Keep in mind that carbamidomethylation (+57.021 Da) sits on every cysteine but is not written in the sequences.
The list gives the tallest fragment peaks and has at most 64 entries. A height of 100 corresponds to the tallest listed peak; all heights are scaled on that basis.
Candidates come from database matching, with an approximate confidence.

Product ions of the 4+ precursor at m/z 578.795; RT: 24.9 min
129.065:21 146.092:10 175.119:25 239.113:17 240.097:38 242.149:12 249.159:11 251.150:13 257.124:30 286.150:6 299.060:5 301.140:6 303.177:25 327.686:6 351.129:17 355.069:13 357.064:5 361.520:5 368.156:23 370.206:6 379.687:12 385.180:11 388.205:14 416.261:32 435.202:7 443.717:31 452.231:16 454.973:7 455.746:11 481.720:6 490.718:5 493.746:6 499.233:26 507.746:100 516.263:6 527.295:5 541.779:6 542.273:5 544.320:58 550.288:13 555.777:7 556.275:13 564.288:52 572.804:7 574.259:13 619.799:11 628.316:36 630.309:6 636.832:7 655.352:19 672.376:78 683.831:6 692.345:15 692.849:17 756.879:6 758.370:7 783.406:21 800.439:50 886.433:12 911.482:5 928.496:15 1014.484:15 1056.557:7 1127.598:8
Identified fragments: y1 = 175.119, y2 = 303.177, y3 = 416.261, y4 = 544.320, y5 = 672.376, y6 = 800.439, y7 = 928.496, y8 = 1056.557, b2 = 251.150, b3 = 388.205, b4 = 516.263, b5 = 630.309, b6 = 758.370, b6(2+) = 379.687, b7 = 886.433, b7(2+) = 443.717, b8 = 1014.484, b8(2+) = 507.746, b9(2+) = 564.288, b10(2+) = 628.316, b11(2+) = 692.345, y2-NH3 = 286.150, y4-NH3 = 527.295, y5-NH3 = 655.352, y6-NH3 = 783.406, b7-NH3(2+) = 435.202, b9-NH3(2+) = 555.777, b10-NH3(2+) = 619.799, b11-NH3(2+) = 683.831, QI internal = 242.149, QQ internal = 257.124, QQI internal = 370.206, QQQ internal = 385.180, b9-NH3(2+)+i = 556.275, b11(2+)+i = 692.849
Suggested sequence: LHHQNQQQIQQQQQQLQR picked at isotope +1 (confidence 70%); or LHHQNQQQIQ[Deamidated]QQQQQLQR (confidence 10%); or LHHQNQQQIQQ[Deamidated]QQQQLQR (confidence 5%)
Organism: Homo sapiens
Precursor neutral mass: 2311.151 Da (M+1 peak)

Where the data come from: The biological material was derived from Homo sapiens. Peptides were produced with trypsin as the protease. Peptide fragmentation: HCD.